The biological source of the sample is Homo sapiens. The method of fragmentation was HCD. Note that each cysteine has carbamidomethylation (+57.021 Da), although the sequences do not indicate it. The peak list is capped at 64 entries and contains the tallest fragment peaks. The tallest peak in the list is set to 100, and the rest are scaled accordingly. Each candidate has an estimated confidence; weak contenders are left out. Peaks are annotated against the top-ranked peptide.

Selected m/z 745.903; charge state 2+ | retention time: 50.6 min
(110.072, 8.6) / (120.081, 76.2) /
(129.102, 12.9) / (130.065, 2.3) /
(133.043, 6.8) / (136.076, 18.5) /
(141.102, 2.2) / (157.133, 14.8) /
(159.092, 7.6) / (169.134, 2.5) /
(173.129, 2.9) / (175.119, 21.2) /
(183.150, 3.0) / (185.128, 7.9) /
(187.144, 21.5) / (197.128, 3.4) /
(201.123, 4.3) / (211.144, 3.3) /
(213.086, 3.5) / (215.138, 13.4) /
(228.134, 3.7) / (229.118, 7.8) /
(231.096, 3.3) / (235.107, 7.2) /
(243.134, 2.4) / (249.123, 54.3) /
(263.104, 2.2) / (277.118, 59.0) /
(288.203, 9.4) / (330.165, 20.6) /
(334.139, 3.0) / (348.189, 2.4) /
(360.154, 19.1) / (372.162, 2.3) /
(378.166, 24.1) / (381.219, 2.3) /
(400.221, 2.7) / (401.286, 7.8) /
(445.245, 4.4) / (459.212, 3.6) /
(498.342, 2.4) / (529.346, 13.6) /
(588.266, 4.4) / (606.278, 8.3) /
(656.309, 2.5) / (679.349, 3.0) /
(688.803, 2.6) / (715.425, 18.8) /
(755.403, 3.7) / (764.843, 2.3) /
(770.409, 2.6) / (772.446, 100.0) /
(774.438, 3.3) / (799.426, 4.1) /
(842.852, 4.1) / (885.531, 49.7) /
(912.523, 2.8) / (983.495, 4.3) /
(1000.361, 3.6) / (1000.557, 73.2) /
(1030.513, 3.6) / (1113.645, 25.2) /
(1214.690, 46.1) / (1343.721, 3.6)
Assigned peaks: 175.119 -> y1; 288.203 -> y2; 401.286 -> y3; 529.346 -> y4; 715.425 -> y5; 772.446 -> y6; 885.531 -> y7; 1000.557 -> y8; 1113.645 -> y9; 1214.690 -> y10; 1343.721 -> y11; 277.118 -> b2; 378.166 -> b3; 606.278 -> b5; 360.154 -> b3-H2O; 588.266 -> b5-H2O; 249.123 -> a2; 187.144 -> int(TL-CO); 197.128 -> int(TL-H2O); 201.123 -> int(LD-CO); 213.086 -> int(ET-H2O); 215.138 -> int(TL); 229.118 -> int(LD); 231.096 -> int(ET); 330.165 -> int(TLD); 459.212 -> int(ETLD); 120.081 -> Imm-F; 159.092 -> Imm-W
Proposed peptide: FETLDIGWQLLR
Confidence: 99%
PTMs: none
Formula: C70H107N17O19
Monoisotopic mass: 1489.7929 Da
Bonds covered: 11 of 11
Source protein: V-type proton ATPase subunit B, brain isoform (ATP6V1B2, P21281)
Order not fixed by the main ion series: none